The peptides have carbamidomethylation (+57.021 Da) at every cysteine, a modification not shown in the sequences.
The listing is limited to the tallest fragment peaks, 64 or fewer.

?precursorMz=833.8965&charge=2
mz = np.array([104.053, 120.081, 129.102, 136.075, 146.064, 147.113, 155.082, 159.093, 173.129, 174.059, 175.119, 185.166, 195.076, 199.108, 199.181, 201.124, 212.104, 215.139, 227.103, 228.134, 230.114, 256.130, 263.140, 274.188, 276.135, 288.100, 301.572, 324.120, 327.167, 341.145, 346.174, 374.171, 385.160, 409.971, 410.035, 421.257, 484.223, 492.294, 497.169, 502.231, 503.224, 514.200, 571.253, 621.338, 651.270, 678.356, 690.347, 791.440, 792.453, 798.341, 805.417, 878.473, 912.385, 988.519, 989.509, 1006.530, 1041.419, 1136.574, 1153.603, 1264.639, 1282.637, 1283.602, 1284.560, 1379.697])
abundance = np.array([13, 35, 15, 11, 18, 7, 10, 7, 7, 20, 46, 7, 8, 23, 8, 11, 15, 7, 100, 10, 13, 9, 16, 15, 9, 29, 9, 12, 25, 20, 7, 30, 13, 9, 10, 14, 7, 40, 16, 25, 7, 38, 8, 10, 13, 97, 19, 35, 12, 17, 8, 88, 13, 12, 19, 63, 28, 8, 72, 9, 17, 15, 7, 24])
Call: [Acetyl]-MNPEFQSIGEAFVR 99%
Modified residues: acetylation on the N-terminus | Calculated monoisotopic mass: 1665.7821 Da | Precursor mass error: -2.2 ppm | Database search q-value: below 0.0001 | Protein: Nuclear transport factor 2 (DPMN_070507, A0A9D3Z0W5) | Neutral mass: 1665.778 Da | Order not shown by the fragments: none
Assignments: imm(M) at 104.053 | imm(F) at 120.081 | a(1) at 146.064 | int(SI-CO) at 173.129 | b(1) at 174.059 | y(1) at 175.119 | int(PE-CO) at 199.108 | int(SI) at 201.124 | int(NP) at 212.104 | int(PE) at 227.103 | y(2) at 274.188 | int(FQ) at 276.135 | b(2) at 288.100 | int(NPE) at 341.145 | int(PEF) at 374.171 | b(3) at 385.160 | y(3) at 421.257 | y(4) at 492.294 | b(4)-NH3 at 497.169 | int(PEFQ) at 502.231 | b(4) at 514.200 | y(5) at 621.338 | y(6) at 678.356 | y(12)++ at 690.347 | y(7) at 791.440 | y(8) at 878.473 | y(9)-H2O at 988.519 | y(9)-NH3 at 989.509 | y(9) at 1006.530 | y(10)-NH3 at 1136.574 | y(10) at 1153.603 | y(11)-H2O at 1264.639 | y(11) at 1282.637 | y(12) at 1379.697

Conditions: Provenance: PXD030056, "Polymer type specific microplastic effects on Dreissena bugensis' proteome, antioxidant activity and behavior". The sample was sourced from Dreissena rostriformis bugensis. Quagga mussels (Dreissena bugensis) were exposed for nine days to microplastic particles of polyamide, polyethylene terephthalate, polystyrene or polylactic acid, or to ground mussel shell as a natural particle control. Behaviour, antioxidant enzyme activity and the digestive gland proteome were compared between exposure groups. The protein sample was treated with trypsin for digestion. The instrument in this experiment was Q Exactive HF-X.